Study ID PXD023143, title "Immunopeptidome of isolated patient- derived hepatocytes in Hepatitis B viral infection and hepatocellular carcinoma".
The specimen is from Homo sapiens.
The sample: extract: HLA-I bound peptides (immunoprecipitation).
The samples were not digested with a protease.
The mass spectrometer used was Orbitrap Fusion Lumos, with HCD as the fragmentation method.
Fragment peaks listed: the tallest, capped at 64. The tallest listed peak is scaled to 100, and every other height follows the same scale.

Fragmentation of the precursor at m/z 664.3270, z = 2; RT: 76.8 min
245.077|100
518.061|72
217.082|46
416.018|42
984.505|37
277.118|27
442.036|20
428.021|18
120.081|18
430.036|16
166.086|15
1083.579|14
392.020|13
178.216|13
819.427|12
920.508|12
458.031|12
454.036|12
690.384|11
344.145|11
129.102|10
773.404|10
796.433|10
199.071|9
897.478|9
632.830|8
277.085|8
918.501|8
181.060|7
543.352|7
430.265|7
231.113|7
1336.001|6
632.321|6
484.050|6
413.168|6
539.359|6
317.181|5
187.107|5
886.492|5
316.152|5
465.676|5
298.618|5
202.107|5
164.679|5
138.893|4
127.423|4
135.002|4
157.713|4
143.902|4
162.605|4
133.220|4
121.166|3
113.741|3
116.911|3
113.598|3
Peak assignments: y1 166.09, y6 796.43, y7 897.48, y8 984.51, y9 1083.58, b2 245.08, b3 344.15, b7 773.40, b8 886.49, y2-H2O 277.12, y8-CH4SO 920.51, b4-H2O 413.17, a2 217.08, a3 316.15, int. VS 187.11, int. M[+15.9949]E 277.09, int. STK 317.18, int. STKI 430.27, imm. F 120.08
Matches:
1. DEVSTKILM[+15.9949]EF (99%)
Modified residues: oxidation on M9; Elemental formula: C58H94N12O21S; Theoretical neutral mass: 1326.6377 Da; Precursor mass error: +1.3 ppm; Bond coverage: 7 of 10; Protein: Structural maintenance of chromosomes protein 3 (SMC3, Q9UQE7); Position in protein: 566-576; Species: Homo sapiens